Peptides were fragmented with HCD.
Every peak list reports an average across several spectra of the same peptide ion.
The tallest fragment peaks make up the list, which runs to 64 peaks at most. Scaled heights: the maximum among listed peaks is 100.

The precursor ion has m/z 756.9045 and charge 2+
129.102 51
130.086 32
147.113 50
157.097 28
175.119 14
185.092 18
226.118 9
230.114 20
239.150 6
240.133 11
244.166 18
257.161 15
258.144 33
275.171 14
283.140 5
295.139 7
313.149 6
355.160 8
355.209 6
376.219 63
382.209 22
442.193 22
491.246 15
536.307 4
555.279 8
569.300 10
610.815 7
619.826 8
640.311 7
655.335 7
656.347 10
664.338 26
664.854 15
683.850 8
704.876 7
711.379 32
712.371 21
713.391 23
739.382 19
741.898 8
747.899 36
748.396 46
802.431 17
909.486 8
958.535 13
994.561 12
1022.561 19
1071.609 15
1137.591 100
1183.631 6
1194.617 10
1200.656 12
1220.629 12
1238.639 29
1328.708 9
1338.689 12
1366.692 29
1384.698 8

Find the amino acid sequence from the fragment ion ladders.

The precursor ion (m/z 756.9045, charge 2+) has a neutral mass of 1511.794 Da.

y ladder, read from the C-terminal end, beginning with water plus a proton (19.018):
y1 147.113: +128.095 = K
y2 275.171: +128.058 = Q
y3 376.219: +101.048 = T
y4 491.246: +115.027 = D
y? 802.431: +311.185 = a stretch of undetermined residues
y? 958.535: +156.104 = R
y? 1071.609: +113.074 = L/I
y? 1200.656: +129.047 = E
y? 1328.708: +128.052 = Q
Intact peptide (MH+) less the final y ion: 184.09 = a gap, perhaps P + S

The b ions, taken from the N-terminus, build up from a proton (1.007):
b2 185.092: +184.085 = a gap, perhaps P + S
b3 313.149: +128.057 = Q
b4 442.193: +129.044 = E
b5 555.279: +113.086 = L/I
b6 711.379: +156.100 = R
b8 909.486: +198.107 = a gap, perhaps P + T
b9 1022.561: +113.075 = L/I
b10 1137.591: +115.030 = D
b11 1238.639: +101.048 = T
b12 1366.692: +128.053 = Q
Gap between the last b ion and the whole peptide (MH+, less water): 128.10 = K

Together the steps give <gap 184.085>QELR<gap 198.107>LDTQK, with each open stretch written as its mass. Mass does not tell L from I, so L stands for either.

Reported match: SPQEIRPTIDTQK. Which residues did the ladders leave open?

184.085 = SP (calculated 184.085)
198.107 = PT (calculated 198.100)
Calculated mass 1511.794 Da; observed 1511.794 Da.

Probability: 99%
Annotated peaks: b10 at 1137.591 | y3 at 376.219 | y1-H2O at 129.102 | y1 at 147.113 | precursor-NH3^2 at 748.396 | precursor-H2O^2 at 747.899 | y2-NH3 at 258.144 | b6 at 711.379 | y1-NH3 at 130.086 | b11 at 1238.639 | b12 at 1366.692 | a2 at 157.097 | y12^2 at 713.391 | b4 at 442.193 | b6 iso1 at 712.371 | internal-TQ at 230.114 | b9 at 1022.561 | b2 at 185.092 | y7 at 802.431 | y9 at 1071.609 | y11^2 at 664.854 | y2-H2O at 257.161 | y4 at 491.246 | y2 at 275.171 | y8 at 958.535 | y10 at 1200.656 | b11-H2O at 1220.629 | a12 at 1338.689 | a9 at 994.561 | b10^2 at 569.300 | y11-NH3^2 at 656.347 | internal-PQ at 226.118 | y11 at 1328.708 | b5 at 555.279 | b8 at 909.486 | b12^2 at 683.850 | b11^2 at 619.826 | internal-PQE at 355.160 | y12-NH3^2 at 704.876 | b11-H2O^2 at 610.815 | b3-H2O at 295.139 | y10-NH3 at 1183.631 | b3 at 313.149 | internal-RPT at 355.209 | y9^2 at 536.307